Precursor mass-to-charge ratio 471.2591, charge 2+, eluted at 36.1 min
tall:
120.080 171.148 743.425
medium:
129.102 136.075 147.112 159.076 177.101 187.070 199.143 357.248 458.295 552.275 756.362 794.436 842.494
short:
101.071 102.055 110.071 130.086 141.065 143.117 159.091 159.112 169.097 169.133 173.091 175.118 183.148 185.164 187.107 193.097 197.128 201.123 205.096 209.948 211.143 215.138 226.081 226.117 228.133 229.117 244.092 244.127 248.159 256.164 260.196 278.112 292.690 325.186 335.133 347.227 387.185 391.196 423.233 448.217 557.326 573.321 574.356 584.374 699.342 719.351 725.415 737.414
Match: FGYNLVTK
ID confidence: near certain
Other contenders: nothing close
Modifications: none
Precursor mass error: +1.9 ppm
From protein: Succinate--CoA ligase [GDP-forming] subunit beta, mitochondrial (LOC116305138, A0A6P8IUW5)
Measured neutral mass: 940.504 Da
Specificity: one end was not made by the enzyme
Peak identities: [(120.080, "imm. F"), (136.075, "imm. Y"), (794.436, "y7"), (129.102, "y1-H2O"), (147.112, "y1"), (177.101, "a2"), (248.159, "y2"), (205.096, "b2"), (737.414, "y6"), (130.086, "y1-NH3"), (335.133, "internal GYN"), (557.326, "y5-NH3"), (448.217, "internal GYNL"), (347.227, "y3"), (574.356, "y5"), (391.196, "internal YNL")]

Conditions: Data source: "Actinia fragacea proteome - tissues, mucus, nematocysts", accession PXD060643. The sample is from Actinia fragacea. Conditions of this sample: extract: SDT buffer protein extract, trypsin digest. The sample was digested using trypsin. The experiment used Q Exactive HF as its mass spectrometer.